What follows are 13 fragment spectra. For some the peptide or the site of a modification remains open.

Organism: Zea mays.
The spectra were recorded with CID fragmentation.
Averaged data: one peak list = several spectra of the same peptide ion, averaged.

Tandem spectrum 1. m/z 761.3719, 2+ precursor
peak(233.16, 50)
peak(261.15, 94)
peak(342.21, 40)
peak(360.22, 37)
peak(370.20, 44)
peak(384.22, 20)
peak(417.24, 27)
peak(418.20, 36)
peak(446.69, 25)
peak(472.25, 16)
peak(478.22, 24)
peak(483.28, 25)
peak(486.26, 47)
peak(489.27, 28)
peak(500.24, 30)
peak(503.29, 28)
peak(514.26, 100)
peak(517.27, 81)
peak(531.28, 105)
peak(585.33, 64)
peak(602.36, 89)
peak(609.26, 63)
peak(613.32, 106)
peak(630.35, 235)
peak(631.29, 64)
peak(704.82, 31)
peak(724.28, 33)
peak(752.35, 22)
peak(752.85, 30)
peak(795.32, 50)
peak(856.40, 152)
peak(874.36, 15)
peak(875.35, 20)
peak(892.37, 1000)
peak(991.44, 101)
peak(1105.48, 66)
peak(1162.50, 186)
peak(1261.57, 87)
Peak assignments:
233.16 → a2
261.15 → b2
360.22 → b3
370.20 → internal VGNV
417.24 → b4
418.20 → internal FVGN
446.69 → y8^2
478.22 → y4
503.29 → a5
514.26 → b5-NH3
531.28 → b5
602.36 → a6
609.26 → y5
613.32 → b6-NH3
630.35 → b6
631.29 → y12^2
704.82 → y13^2
724.28 → y6
752.35 → precursor-H2O^2
752.85 → precursor-NH3^2
795.32 → y7
874.36 → y8-H2O
875.35 → y8-NH3
892.37 → y8
991.44 → y9
1105.48 → y10
1162.50 → y11
1261.57 → y12
Potential peptides:
1. IFVGNVPADMSSER, secure, 99%
Calculated monoisotopic mass: 1520.7293 Da; Share of listed intensity explained: 85%

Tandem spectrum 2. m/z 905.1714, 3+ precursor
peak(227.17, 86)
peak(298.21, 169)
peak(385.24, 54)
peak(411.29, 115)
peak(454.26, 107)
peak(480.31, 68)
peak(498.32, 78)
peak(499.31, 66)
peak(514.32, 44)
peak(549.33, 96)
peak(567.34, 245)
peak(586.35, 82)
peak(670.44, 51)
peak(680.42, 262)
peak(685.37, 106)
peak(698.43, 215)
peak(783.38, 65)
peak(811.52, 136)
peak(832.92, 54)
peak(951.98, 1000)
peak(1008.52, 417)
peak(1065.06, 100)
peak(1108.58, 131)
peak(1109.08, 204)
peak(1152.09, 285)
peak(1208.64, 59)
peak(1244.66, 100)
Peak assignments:
227.17 → b2
298.21 → b3
385.24 → internal LALS
411.29 → b4
480.31 → b5-H2O
498.32 → b5
499.31 → y4
567.34 → b6-H2O
670.44 → a7
680.42 → b7-H2O
685.37 → y6
698.43 → b7
811.52 → b8
951.98 → y19^2
1008.52 → y20^2
1065.06 → y21^2
1108.58 → y22^2
1109.08 → y22^2 iso1
1152.09 → y23^2
1208.64 → y24^2
Potential peptides:
1. ILALSSILPAAVSHDVAALADADRPAR, probable, 90%
Calculated monoisotopic mass: 2712.4923 Da; Share of listed intensity explained: 88%

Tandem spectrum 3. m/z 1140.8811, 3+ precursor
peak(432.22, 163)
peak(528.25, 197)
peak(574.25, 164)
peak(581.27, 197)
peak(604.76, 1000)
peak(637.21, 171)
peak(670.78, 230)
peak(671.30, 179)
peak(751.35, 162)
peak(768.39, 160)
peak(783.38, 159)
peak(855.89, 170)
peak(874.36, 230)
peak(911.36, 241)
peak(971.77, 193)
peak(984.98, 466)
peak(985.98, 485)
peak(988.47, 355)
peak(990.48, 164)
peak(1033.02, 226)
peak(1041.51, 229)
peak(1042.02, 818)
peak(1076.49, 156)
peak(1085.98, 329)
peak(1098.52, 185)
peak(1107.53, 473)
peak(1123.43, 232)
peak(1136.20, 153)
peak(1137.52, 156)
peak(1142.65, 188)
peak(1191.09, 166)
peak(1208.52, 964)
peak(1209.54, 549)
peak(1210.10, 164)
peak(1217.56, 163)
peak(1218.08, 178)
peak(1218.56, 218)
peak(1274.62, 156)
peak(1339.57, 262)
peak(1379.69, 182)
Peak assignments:
528.25 → b4
604.76 → y11^2
751.35 → y7
911.36 → y8
1076.49 → y18-H2O^2
1208.52 → y11
1209.54 → y11 iso1
1339.57 → y12
1379.69 → b12
Potential peptides:
1. IWNNGPLNTQIQWFQQLMPSIC(+57.02)GSTQAC(+57.02)K, uncertain, 60%

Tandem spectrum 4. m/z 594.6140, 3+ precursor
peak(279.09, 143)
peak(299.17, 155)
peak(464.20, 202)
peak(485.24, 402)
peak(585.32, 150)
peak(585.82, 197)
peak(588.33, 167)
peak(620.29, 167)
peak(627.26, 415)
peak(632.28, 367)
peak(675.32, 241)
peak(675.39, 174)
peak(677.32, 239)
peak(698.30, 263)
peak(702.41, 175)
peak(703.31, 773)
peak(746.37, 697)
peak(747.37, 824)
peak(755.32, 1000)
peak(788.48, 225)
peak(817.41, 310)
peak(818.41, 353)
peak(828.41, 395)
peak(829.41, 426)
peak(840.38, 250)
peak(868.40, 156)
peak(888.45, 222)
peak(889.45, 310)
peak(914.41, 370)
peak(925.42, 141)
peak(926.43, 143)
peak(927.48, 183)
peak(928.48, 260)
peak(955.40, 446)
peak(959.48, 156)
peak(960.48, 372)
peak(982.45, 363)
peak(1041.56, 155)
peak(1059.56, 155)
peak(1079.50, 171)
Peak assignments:
299.17 → internal GLGA
464.20 → y4
485.24 → b4
627.26 → y5
632.28 → b5
675.32 → a6
698.30 → y6
703.31 → b6
755.32 → y7
868.40 → y8
914.41 → b9
925.42 → y9
926.43 → y9 iso1
982.45 → y10
1079.50 → y11
Potential peptides:
1. HYLAM(+15.99)APGGLGAYSDSR, secure, 99%
Calculated monoisotopic mass: 1780.8203 Da; Share of listed intensity explained: 42%

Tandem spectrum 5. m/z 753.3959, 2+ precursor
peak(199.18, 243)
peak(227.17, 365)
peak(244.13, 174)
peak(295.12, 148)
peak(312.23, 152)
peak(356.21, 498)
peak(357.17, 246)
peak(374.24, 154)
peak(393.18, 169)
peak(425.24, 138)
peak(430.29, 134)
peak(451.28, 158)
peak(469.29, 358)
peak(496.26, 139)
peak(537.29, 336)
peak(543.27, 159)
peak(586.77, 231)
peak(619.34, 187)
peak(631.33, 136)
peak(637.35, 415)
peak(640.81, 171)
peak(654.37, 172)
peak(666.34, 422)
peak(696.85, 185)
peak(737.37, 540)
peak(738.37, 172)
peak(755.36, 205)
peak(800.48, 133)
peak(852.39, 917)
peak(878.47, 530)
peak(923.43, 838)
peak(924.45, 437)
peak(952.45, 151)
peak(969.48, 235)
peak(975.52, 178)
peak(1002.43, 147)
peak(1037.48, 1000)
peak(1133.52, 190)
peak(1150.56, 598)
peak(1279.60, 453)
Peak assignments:
199.18 → a2
227.17 → b2
244.13 → y2-NH3
356.21 → b3
357.17 → internal ELN
374.24 → y3
451.28 → b4-H2O
469.29 → b4
537.29 → y4
637.35 → b6-NH3
654.37 → b6
666.34 → y5
696.85 → y12^2
737.37 → y6
738.37 → y6 iso1
852.39 → y7
923.43 → y8
924.45 → y8 iso1
952.45 → b9-NH3
969.48 → b9
1037.48 → y9
1133.52 → y10-NH3
1150.56 → y10
1279.60 → y11
Potential peptides:
1. ILELNADAEYLNK, secure, 99%
Calculated monoisotopic mass: 1504.7773 Da; Share of listed intensity explained: 76%

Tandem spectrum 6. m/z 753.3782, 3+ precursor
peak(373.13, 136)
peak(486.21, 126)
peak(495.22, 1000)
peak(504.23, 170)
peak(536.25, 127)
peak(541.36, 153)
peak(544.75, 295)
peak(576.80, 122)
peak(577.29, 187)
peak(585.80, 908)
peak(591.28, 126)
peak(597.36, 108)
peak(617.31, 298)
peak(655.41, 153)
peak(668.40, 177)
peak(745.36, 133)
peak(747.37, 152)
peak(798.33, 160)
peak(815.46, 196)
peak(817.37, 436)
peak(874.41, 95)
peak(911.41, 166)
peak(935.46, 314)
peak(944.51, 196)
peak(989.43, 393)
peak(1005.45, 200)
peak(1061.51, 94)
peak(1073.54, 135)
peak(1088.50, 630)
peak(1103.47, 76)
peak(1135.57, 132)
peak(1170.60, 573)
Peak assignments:
373.13 → internal QED
486.21 → b5-H2O
495.22 → b9^2
504.23 → b5
544.75 → b10^2
576.80 → y10-H2O^2
577.29 → y10-NH3^2
585.80 → y10^2
597.36 → y5
617.31 → b6
668.40 → y6
745.36 → b7
747.37 → precursor-H2O^3
815.46 → y7
874.41 → b8
944.51 → y8
989.43 → b9
1073.54 → y9
1088.50 → b10
1170.60 → y10
Potential peptides:
1. HTGHAIQEDVPEEFASHILK, secure, 99%
Calculated monoisotopic mass: 2257.1127 Da; Share of listed intensity explained: 74%

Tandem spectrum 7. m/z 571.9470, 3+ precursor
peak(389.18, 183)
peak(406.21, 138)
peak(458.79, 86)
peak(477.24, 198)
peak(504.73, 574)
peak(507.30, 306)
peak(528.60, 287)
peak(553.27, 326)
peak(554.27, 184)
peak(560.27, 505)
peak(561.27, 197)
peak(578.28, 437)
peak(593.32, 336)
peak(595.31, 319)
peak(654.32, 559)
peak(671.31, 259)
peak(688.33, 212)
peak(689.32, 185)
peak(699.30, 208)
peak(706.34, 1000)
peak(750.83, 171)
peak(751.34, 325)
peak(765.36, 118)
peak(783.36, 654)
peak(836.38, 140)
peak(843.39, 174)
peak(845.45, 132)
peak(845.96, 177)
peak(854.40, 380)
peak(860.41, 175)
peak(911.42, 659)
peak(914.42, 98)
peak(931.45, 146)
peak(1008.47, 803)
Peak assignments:
389.18 → b3-NH3
406.21 → b3
477.24 → b4
504.73 → y9^2
553.27 → y4
554.27 → y4 iso1
560.27 → b5-H2O
561.27 → b5-H2O iso1
578.28 → b5
654.32 → y5
688.33 → b6-H2O
689.32 → b6-NH3
706.34 → b6
765.36 → y6-H2O
783.36 → y6
836.38 → y7-H2O
843.39 → b8-NH3
854.40 → y7
860.41 → b8
911.42 → y8
914.42 → b9-NH3
931.45 → b9
1008.47 → y9
Potential peptides:
1. KYNATQPGAETFQMK, secure, 99%
Calculated monoisotopic mass: 1712.8192 Da; Share of listed intensity explained: 76%

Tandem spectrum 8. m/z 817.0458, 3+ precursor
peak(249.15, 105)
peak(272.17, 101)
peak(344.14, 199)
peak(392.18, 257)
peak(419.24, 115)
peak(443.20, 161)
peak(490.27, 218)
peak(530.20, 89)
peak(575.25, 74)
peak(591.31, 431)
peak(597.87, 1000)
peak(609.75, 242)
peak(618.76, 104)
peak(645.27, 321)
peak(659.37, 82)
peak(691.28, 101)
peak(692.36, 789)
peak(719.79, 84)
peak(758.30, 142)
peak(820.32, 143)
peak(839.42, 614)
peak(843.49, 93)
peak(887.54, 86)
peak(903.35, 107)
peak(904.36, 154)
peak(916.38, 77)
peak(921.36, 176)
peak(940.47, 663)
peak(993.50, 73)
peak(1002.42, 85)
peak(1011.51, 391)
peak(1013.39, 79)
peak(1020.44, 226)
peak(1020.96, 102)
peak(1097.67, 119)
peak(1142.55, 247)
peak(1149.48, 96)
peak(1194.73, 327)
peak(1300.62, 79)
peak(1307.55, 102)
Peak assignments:
249.15 → a2
272.17 → y2
392.18 → b3
419.24 → y3
490.27 → y4
530.20 → internal PDSET
591.31 → y5
691.28 → b6
692.36 → y6
820.32 → b7
839.42 → y7
903.35 → b8-H2O
921.36 → b8
940.47 → y8
993.50 → y9-H2O
1002.42 → b9-H2O
1011.51 → y9
1020.44 → b9
1020.96 → y19-NH3^2
1142.55 → y10
1149.48 → b10
1300.62 → y12
1307.55 → b12
Potential peptides:
1. IYDPDSETVESAMATFTTAFPR, secure, 99%
Calculated monoisotopic mass: 2448.1155 Da; Share of listed intensity explained: 61%

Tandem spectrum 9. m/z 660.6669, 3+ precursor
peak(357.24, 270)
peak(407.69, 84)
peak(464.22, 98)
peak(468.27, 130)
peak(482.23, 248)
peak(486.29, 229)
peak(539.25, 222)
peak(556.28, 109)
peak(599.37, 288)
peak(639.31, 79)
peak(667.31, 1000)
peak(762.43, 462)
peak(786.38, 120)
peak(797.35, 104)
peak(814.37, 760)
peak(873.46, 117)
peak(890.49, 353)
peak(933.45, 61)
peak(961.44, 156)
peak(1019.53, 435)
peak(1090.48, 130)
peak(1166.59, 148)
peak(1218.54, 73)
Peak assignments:
357.24 → y3
407.69 → b8^2
464.22 → b5-H2O
468.27 → y4-H2O
482.23 → b5
486.29 → y4
539.25 → b6
599.37 → y5
639.31 → a7
667.31 → b7
762.43 → y6
786.38 → a8
814.37 → b8
873.46 → y7-NH3
890.49 → y7
933.45 → a9
961.44 → b9
1019.53 → y8
1090.48 → b10
1166.59 → y9
1218.54 → b11
Potential peptides:
1. HGSSLGQFFEQYLEPIK, secure, 99%
Calculated monoisotopic mass: 1978.9789 Da; Share of listed intensity explained: 96%

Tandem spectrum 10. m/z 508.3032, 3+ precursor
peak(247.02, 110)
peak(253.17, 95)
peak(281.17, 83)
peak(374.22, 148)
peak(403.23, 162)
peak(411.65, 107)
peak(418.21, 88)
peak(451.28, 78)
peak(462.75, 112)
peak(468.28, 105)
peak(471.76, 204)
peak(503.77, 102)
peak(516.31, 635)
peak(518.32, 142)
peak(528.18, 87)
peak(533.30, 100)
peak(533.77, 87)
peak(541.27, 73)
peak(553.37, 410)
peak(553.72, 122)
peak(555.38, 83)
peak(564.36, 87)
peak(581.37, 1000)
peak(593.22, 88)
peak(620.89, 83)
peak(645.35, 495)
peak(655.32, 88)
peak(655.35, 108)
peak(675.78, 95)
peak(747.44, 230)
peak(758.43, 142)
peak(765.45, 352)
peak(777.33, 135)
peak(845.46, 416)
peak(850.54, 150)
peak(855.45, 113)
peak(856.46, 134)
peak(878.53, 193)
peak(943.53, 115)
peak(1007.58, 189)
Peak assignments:
374.22 → b7-H2O^2
403.23 → y3
462.75 → y8-H2O^2
468.28 → b4
471.76 → y8^2
516.31 → y4
553.37 → a5
581.37 → b5
645.35 → y5
747.44 → b7-H2O
758.43 → y6
765.45 → b7
845.46 → y7
850.54 → a8
878.53 → b8
1007.58 → b9
Potential peptides:
1. IRPTIPSIELLDR, secure, 99%
Calculated monoisotopic mass: 1521.8879 Da; Share of listed intensity explained: 67%

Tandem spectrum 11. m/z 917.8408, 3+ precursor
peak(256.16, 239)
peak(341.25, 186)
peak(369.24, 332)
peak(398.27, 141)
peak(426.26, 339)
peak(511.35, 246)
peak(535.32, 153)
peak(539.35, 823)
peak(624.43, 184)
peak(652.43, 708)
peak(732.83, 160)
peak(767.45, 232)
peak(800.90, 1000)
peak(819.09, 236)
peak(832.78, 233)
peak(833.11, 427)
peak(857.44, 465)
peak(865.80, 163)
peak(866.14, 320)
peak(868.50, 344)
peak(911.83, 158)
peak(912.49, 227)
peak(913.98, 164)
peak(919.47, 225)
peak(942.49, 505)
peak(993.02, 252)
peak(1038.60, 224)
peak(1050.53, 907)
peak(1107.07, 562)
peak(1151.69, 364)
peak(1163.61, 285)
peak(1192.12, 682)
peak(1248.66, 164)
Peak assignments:
256.16 → b3
341.25 → a4
369.24 → b4
398.27 → a5
426.26 → b5
511.35 → a6
535.32 → y5
539.35 → b6
624.43 → a7
652.43 → b7
767.45 → b8
800.90 → y16^2
832.78 → y25^3
833.11 → y25^3 iso1
857.44 → y17^2
865.80 → y26^3
866.14 → y26^3 iso1
868.50 → b9
911.83 → precursor-H2O^3
913.98 → y18^2
942.49 → y19^2
993.02 → y20^2
1038.60 → b11
1050.53 → y21^2
1107.07 → y22^2
1151.69 → b12
1163.61 → y23^2
1192.12 → y24^2
1248.66 → y25^2
Potential peptides:
1. GVVIGLLDTGILPSHPSFGDAGLPPPPK, probable, 90%
Calculated monoisotopic mass: 2750.5007 Da; Share of listed intensity explained: 93%

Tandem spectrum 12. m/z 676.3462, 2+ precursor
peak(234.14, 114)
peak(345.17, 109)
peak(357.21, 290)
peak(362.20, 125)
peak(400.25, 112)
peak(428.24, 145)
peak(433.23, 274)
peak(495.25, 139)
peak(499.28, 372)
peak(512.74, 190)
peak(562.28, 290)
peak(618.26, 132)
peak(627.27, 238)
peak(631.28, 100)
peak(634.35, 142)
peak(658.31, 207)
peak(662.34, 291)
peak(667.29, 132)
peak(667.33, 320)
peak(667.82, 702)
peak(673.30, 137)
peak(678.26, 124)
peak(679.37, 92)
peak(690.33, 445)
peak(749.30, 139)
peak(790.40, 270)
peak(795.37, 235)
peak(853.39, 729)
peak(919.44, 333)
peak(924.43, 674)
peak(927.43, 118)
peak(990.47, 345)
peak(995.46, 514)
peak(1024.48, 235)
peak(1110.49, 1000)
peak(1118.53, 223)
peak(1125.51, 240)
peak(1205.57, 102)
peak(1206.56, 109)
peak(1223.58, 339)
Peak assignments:
234.14 → y2
345.17 → y3-NH3
357.21 → b3
362.20 → y3
400.25 → a4
428.24 → b4
433.23 → y4
499.28 → b5
562.28 → y5
634.35 → a6
662.34 → b6
667.33 → precursor-H2O^2
667.82 → precursor-NH3^2
673.30 → y6-NH3
690.33 → y6
790.40 → b7
853.39 → y7
919.44 → b8
924.43 → y8
990.47 → b9
995.46 → y9
1110.49 → y10
1118.53 → b10
1205.57 → b11
1206.56 → y11-NH3
1223.58 → y11
Potential peptides:
1. KLDAAYQEAQSK, secure, 99%
Calculated monoisotopic mass: 1350.6779 Da; Share of listed intensity explained: 79%

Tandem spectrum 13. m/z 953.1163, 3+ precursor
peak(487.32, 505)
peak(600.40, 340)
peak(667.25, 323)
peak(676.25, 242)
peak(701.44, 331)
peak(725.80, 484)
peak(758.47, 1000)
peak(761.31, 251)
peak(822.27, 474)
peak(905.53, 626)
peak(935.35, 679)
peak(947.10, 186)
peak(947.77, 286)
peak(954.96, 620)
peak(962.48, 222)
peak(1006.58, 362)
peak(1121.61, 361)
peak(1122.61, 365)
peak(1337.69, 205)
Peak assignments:
487.32 → y5
600.40 → y6
701.44 → y7
758.47 → y8
822.27 → b7
905.53 → y9
935.35 → b8
947.10 → precursor-H2O^3
1006.58 → y10
1121.61 → y11
1122.61 → y11 iso1
Potential peptides:
1. LC(+57.02)GSDEC(+57.02)IGSGSQVASQDTFGTLGAIVK, probable, 90%
Calculated monoisotopic mass: 2856.3270 Da; Share of listed intensity explained: 67%